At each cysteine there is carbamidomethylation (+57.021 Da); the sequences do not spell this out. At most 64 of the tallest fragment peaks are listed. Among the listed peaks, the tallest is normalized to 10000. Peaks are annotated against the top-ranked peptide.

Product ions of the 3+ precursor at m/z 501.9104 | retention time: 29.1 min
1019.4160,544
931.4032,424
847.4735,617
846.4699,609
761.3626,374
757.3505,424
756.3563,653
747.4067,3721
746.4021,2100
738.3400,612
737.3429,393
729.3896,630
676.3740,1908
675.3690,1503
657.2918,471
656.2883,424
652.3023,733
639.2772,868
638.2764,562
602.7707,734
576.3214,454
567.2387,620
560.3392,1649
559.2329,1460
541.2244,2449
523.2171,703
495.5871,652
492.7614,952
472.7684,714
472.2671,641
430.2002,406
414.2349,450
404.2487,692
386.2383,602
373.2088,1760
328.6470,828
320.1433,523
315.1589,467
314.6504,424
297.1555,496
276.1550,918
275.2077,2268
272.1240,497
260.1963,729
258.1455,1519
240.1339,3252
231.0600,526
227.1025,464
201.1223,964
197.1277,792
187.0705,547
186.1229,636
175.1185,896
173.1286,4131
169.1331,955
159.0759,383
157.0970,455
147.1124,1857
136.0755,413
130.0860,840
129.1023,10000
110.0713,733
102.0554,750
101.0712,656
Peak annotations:
mz,ion
147.1124,y1+
276.1550,y2+
373.2088,y3+
1019.4160,y9+
602.7707,y11++
652.3023,y12++
201.1223,b2+
129.1023,y1-H2O+
130.0860,y1-NH3+
258.1455,y2-H2O+
173.1286,a2+
102.0554,imm. E
Match: TVVGKEEEGSDPEK, probability 0.90
Modified residues: none
Elemental formula: C62H102N16O27
Calculated mass: 1502.7100 Da
Share of listed intensity explained: 35%
Cleavages seen: 6 of 13
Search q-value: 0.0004
Protein's organism: Mus musculus
Precursor neutral mass: 1502.709 Da

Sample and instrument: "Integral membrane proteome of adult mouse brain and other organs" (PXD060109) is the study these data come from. Sample source (organism): Mus musculus. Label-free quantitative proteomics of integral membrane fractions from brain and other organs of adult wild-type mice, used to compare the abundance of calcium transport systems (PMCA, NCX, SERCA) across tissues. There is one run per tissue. The sample: genotype: wild type; material: forebrain; extract: integral membrane fraction (carbonate-extracted); time: adult. Proteins were proteolysed with trypsin.